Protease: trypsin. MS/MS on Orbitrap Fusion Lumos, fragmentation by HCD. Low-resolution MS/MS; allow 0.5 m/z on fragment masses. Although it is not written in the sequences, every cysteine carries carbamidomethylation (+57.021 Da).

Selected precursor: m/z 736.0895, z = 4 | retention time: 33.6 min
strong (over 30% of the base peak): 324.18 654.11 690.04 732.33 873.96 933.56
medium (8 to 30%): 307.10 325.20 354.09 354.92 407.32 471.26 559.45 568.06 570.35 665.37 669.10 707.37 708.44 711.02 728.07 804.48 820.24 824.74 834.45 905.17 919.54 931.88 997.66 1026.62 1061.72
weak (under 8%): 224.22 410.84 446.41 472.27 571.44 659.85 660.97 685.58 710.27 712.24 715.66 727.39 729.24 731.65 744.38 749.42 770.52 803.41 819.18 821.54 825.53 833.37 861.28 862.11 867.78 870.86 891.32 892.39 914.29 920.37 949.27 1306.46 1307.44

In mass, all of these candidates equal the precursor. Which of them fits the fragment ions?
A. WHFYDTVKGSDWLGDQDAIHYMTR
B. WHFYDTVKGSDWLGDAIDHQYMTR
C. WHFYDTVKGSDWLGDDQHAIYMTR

A
Ion matches (b and y): 25 for A, 20 for B and 20 for C.

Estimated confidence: confident, 99%
Ion assignments:
  324.18 b2
  354.09 y5^2
  407.32 y3
  410.84 y6^2
  446.41 y7^2
  471.26 b3
  568.06 b9^2 or y9^2
  570.35 y4
  571.44 y4 M+1
  654.11 y11^2
  665.37 y17^3
  669.10 b11^2
  707.37 y5
  708.44 y5 M+1
  710.27 y12^2
  749.42 b5
  820.24 y6
  824.74 y21^3
  891.32 y7
  919.54 y23^3
  949.27 b7
  1061.72 b18^2
  1306.46 y11
  1307.44 y11 M+1